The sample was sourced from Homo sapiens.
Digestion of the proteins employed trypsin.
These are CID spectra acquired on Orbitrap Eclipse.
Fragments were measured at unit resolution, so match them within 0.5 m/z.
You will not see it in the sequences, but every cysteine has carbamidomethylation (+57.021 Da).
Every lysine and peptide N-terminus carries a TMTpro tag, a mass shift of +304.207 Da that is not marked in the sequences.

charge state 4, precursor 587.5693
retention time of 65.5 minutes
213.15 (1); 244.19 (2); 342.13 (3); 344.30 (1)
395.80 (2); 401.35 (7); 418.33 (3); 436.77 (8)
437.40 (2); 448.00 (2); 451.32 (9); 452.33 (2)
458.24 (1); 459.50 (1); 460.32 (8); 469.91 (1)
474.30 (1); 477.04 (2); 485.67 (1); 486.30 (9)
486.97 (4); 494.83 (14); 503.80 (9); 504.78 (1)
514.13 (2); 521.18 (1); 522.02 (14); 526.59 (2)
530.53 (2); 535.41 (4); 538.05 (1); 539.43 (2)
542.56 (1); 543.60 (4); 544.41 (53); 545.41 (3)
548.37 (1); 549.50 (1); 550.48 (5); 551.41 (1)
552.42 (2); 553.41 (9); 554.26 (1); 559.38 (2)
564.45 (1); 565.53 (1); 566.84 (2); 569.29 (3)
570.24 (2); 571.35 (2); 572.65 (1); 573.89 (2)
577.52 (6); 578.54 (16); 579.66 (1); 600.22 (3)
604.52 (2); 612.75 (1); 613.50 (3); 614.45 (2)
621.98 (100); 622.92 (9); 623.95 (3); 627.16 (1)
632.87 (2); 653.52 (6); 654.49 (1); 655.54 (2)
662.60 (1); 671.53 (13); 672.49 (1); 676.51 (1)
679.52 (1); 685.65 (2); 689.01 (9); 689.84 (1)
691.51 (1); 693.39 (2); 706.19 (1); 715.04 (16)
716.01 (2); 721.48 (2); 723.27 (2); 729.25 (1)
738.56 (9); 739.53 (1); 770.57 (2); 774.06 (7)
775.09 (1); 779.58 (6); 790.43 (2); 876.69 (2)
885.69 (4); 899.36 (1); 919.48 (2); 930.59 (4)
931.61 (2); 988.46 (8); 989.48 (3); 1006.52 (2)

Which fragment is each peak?
401.35 y4++, 418.33 b1, 451.32 y1, 452.33 y1 13C, 460.32 b5++, 486.30 y6++, 503.80 b6++, 522.02 y7++, 553.41 b7++, 578.54 b2, 579.66 b2 13C, 621.98 y9++, 653.52 b9++, 671.53 y10++, 689.01 b10++, 715.04 y11++, 738.56 b11++, 774.06 b12++, 779.58 y12++, 885.69 y14++, 988.46 b6-H2O, 989.48 b6-H2O 13C, 1006.52 b6

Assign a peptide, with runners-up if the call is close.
{"ICPDESVAEAVANHVK": 0.99}